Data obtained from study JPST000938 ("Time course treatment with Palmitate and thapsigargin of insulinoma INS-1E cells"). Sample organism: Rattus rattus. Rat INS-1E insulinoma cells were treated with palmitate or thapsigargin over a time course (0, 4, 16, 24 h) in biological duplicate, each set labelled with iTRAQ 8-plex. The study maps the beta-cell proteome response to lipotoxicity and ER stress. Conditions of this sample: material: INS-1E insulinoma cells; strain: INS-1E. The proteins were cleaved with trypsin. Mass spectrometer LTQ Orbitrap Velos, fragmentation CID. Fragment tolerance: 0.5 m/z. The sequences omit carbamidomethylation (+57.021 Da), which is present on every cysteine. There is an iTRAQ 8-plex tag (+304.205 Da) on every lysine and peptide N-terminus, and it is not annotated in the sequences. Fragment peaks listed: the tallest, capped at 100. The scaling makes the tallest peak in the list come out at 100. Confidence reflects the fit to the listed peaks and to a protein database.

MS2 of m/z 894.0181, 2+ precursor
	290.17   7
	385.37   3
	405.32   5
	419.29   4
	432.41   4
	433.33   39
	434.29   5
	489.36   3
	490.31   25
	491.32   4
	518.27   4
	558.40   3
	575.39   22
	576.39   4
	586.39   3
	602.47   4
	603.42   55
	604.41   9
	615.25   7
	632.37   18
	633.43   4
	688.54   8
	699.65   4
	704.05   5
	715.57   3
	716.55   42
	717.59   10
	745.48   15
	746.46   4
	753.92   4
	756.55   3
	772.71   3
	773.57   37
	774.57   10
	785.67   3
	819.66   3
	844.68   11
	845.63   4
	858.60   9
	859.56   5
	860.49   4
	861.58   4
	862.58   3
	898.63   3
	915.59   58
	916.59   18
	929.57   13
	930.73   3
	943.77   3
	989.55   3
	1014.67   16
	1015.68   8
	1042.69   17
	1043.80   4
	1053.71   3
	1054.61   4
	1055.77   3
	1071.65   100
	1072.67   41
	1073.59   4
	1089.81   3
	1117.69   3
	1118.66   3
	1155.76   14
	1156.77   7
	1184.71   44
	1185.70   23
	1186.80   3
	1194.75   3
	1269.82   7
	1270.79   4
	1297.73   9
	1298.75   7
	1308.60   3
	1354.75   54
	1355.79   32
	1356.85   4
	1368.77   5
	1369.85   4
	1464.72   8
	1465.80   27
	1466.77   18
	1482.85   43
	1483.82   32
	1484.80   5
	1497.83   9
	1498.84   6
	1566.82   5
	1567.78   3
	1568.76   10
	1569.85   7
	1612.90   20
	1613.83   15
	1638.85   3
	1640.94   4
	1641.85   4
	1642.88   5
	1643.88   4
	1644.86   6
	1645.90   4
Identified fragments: [(290.17, "y2 +DR"), (419.29, "y3 +E"), (518.27, "y4 +V"), (632.37, "y5 +N"), (745.48, "y6 +I"), (858.60, "y7 +L"), (915.59, "y8 +G"), (1014.67, "y9 +V"), (1071.65, "y10 +G"), (1184.71, "y11 +I"), (1297.73, "y12 +L"), (1354.75, "y13 +G"), (433.33, "b1 +Q"), (490.31, "b2 +G"), (603.42, "b3 +L"), (716.55, "b4 +I"), (773.57, "b5 +G"), (929.57, "b7 +VG"), (1042.69, "b8 +L"), (1155.76, "b9 +I"), (1269.82, "b10 +N"), (1497.83, "b12 +VE"), (1612.90, "b13 +D"), (615.25, "y5-NH3"), (1053.71, "y10-H2O"), (1054.61, "y10-NH3"), (586.39, "b3-NH3"), (756.55, "b5-NH3"), (405.32, "a1"), (575.39, "a3"), (688.54, "a4"), (844.68, "a6"), (434.29, "b1 13C"), (491.32, "b2 13C"), (604.41, "b3 13C"), (633.43, "y5 13C"), (717.59, "b4 13C"), (746.46, "y6 13C"), (774.57, "b5 13C"), (859.56, "y7 13C"), (916.59, "y8 13C"), (930.73, "b7 13C"), (1015.68, "y9 13C"), (1043.80, "b8 13C"), (1055.77, "y10-NH3 13C"), (1072.67, "y10 13C"), (1156.77, "b9 13C"), (1185.70, "y11 13C"), (1270.79, "b10 13C"), (1298.75, "y12 13C"), (1355.79, "y13 13C"), (1498.84, "b12 13C"), (1613.83, "b13 13C")]
Interpretation: QGLIGVGLINVEDR
ID confidence: confident, 99%
Other possibilities: -
PTMs: only the fixed ones | Monoisotopic mass: 1786.0256 Da | Precursor error: -2.2 ppm | Cleavages seen: 13 of 13 | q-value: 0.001 | Source protein: Protein strawberry notch homolog 1 (Sbno1, Q5BJL5) | Observed mass: 1786.022 Da | Order not shown by the fragments: none